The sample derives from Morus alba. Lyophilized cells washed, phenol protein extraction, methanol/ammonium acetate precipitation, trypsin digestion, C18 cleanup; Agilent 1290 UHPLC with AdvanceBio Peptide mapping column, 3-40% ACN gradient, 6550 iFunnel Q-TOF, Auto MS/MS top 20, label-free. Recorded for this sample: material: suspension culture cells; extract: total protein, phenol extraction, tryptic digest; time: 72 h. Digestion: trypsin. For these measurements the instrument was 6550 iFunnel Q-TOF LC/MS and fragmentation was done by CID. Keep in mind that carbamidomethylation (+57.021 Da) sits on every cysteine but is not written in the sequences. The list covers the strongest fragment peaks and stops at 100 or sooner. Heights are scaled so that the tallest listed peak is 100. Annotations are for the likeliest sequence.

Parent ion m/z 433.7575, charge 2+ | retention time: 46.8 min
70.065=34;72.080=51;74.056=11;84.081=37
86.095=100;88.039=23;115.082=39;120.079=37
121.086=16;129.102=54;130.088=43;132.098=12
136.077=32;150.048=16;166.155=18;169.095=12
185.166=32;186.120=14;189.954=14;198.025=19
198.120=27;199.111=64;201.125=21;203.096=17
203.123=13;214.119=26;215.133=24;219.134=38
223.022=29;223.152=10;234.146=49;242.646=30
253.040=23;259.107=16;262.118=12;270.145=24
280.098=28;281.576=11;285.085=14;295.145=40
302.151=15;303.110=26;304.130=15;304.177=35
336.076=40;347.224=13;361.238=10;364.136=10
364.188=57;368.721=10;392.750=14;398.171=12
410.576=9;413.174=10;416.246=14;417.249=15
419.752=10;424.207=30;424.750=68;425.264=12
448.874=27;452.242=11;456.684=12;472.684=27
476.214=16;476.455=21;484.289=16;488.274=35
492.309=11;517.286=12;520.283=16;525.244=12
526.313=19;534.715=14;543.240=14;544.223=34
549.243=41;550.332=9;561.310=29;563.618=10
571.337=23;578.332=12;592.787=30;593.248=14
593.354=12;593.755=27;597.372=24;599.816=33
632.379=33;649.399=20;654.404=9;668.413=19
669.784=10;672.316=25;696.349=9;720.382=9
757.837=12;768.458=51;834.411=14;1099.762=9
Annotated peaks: 234.146 y2 +SK, 347.224 y3 +L, 484.289 y4 +H, 242.646 y4^2, 597.372 y5 +L, 668.413 y6 +A, 199.111 b2 +[Formyl]-VA, 270.145 b3 +A, 520.283 b5 +LH, 129.102 y1-18, 130.088 y1-17, 424.750 precursor-18^2, 72.080 imm. V, 84.081 imm. K-17, 86.095 imm. L/I
Sequence: [Formyl]-VAALHLSK, probability 85%
Matched intensity: 26%; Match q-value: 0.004; Protein match: Adenosylhomocysteinase (L484_026840, W9R5W4); Neutral mass: 865.500 Da